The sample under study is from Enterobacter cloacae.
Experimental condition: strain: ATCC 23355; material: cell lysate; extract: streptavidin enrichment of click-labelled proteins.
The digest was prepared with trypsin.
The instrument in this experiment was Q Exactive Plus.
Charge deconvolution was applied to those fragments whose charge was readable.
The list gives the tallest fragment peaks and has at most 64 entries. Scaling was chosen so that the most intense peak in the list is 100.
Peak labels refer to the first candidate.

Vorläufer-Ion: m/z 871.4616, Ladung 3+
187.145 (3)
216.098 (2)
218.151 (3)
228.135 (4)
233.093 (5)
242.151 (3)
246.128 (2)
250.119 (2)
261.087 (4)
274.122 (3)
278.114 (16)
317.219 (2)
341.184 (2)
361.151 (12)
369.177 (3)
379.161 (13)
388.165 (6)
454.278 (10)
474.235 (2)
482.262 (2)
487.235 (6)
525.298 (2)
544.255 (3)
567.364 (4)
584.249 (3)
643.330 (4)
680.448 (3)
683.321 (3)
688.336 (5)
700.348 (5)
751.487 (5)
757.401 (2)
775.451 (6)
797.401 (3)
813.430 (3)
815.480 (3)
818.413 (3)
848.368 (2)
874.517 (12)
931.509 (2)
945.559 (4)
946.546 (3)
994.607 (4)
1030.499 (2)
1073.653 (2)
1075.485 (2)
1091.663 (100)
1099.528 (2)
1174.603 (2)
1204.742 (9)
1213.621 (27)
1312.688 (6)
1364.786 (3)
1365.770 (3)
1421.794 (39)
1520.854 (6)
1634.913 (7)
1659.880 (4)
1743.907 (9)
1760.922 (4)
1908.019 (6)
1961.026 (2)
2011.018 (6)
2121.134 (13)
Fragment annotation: y2 218.151, y3 317.219, y4 454.278, y5 567.364, y6 680.448, y7 751.487, y9 994.607, y10 1091.663, y11 1204.742, y12 1364.786, y13 1421.794, y14 1520.854, y15 1634.913, y17 1908.019, y20 2121.134, b2 278.114, b3 379.161, y10-H2O 1073.653, b2-NH3 261.087, b3-H2O 361.151, b4-H2O 474.235, b7-NH3 688.336, b8-NH3 848.368, b10-NH3 1075.485, a2 250.119, internal-NT 216.098, internal-LN 228.135, internal-C[+57.0215]L-CO 246.128, internal-C[+57.0215]L 274.122, internal-PSK[+27.9949] 341.184, internal-C[+57.0215]LN 388.165, internal-VC[+57.0215]LN 487.235
Likeliest peptide: YNTLGGVC[+57.0215]LNVGC[+57.0215]IPSK[+27.9949]ALLHVAK
Probability correct: 60%
Lower-ranked matches: YNTLGGVC[+57.0215]LNVGC[+57.0215]IPS[+27.9949]KALLHVAK, 30%
Neutral mass: 2611.363 Da